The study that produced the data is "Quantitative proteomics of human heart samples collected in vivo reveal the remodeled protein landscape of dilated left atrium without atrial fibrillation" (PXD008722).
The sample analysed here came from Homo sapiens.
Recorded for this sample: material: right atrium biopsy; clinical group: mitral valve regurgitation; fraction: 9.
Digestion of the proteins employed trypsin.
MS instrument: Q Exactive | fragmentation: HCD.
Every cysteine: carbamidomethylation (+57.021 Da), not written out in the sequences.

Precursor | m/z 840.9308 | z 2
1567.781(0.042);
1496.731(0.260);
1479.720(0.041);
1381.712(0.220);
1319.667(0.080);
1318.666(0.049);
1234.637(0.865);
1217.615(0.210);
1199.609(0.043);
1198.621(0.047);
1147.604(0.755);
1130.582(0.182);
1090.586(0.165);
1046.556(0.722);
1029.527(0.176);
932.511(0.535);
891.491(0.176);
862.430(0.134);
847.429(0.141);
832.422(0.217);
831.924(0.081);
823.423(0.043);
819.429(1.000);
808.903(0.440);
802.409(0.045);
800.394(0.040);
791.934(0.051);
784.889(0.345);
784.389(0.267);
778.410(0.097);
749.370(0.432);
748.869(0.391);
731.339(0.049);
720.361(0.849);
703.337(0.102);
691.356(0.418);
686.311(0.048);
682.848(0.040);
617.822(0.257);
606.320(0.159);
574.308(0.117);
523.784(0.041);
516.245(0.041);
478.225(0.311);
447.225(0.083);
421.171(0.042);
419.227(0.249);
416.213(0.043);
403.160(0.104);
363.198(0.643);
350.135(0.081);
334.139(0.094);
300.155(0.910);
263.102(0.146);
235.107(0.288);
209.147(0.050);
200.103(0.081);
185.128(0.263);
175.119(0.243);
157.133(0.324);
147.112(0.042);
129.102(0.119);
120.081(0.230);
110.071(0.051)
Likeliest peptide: IADFSTNLVNKDSTR [very high, 99%]
Formula: C71H117N21O26 | Error: -0.5 ppm | Measured neutral mass: 1679.847 Da | Order not shown by the fragments: S13-T14
Annotated peaks: 120.08 Imm-F | 157.13 a2 | 175.12 y1 | 185.13 b2 | 235.11 int FS | 263.10 int DF | 300.16 b3 | 334.14 int ADF | 350.14 int DFS | 363.20 y3 | 416.21 int STNL | 419.23 a4 | 421.17 int ADFS | 447.23 b4 | 478.23 y4 | 516.25 b5-H2O | 523.78 y9 2+ | 574.31 y10 2+ | 606.32 y5 | 617.82 y11 2+ | 682.85 y12-NH3 2+ | 691.36 y12 2+ | 703.34 y6-NH3 | 720.36 y6 | 731.34 b7-H2O | 748.87 y13 2+ | 749.37 y13 2+ isotope | 784.39 y14 2+ | 784.89 y14 2+ isotope | 802.41 y7-NH3 | 819.43 y7 | 831.92 p-H2O 2+ | 832.42 p-NH3 2+ | 862.43 b8 | 932.51 y8 | 1029.53 y9-NH3 | 1046.56 y9 | 1130.58 y10-NH3 | 1147.60 y10 | 1217.62 y11-NH3 | 1234.64 y11 | 1318.67 b12 | 1381.71 y12 | 1496.73 y13 | 1567.78 y14